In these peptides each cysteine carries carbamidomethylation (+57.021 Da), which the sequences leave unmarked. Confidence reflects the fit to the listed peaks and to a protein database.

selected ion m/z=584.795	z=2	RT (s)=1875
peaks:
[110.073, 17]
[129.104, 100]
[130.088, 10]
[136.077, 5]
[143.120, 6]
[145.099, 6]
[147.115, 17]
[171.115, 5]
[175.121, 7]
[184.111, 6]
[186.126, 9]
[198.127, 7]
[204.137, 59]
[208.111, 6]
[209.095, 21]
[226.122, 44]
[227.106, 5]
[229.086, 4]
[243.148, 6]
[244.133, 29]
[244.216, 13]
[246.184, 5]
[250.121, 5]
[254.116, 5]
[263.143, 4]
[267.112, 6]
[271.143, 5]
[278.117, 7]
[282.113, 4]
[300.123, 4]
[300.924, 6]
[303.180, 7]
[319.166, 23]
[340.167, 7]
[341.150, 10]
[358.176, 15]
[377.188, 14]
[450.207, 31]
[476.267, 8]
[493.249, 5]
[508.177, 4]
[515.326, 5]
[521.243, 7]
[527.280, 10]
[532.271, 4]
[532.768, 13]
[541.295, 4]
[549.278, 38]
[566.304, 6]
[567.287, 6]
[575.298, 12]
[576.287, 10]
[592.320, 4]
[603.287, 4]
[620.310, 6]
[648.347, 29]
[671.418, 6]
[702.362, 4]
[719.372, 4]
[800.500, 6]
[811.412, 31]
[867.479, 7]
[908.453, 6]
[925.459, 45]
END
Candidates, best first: {"DKNYVVMDGK": "secure"}
PTMs: none
Calculated mass: 1167.5594 Da
Explained intensity: 72%
Protein match: Protein translocase subunit SecA (secA, A0A2X0Q177)
Protein's organism: Brochothrix thermosphacta
Precursor neutral mass: 1167.575 Da
Order not fixed by the main ion series: none
Fragment annotation: 129.104 (y1-H2O), 130.088 (y1-NH3), 136.077 (imm Y), 147.115 (y1), 186.126 (y2-H2O), 204.137 (y2), 226.122 (b2-H2O), 227.106 (b2-NH3), 243.148 (internal-KN), 244.133 (b2), 250.121 (internal-NY-CO), 263.143 (internal-YV), 278.117 (internal-NY), 319.166 (y3), 340.167 (b3-H2O), 341.150 (b3-NH3), 358.176 (b3), 377.188 (internal-NYV), 450.207 (y4), 493.249 (a4), 521.243 (b4), 527.280 (y9++), 549.278 (y5), 576.287 (p-NH3++), 592.320 (a5), 603.287 (b5-NH3), 620.310 (b5), 648.347 (y6), 811.412 (y7), 925.459 (y8)

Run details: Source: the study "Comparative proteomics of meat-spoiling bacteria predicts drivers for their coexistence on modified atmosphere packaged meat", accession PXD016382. Recorded for this sample: material: bacterial cells; medium: meat simulation medium; time: exponential growth phase. Cleaved with trypsin. Instrument and fragmentation method: Q Exactive HF-X, HCD.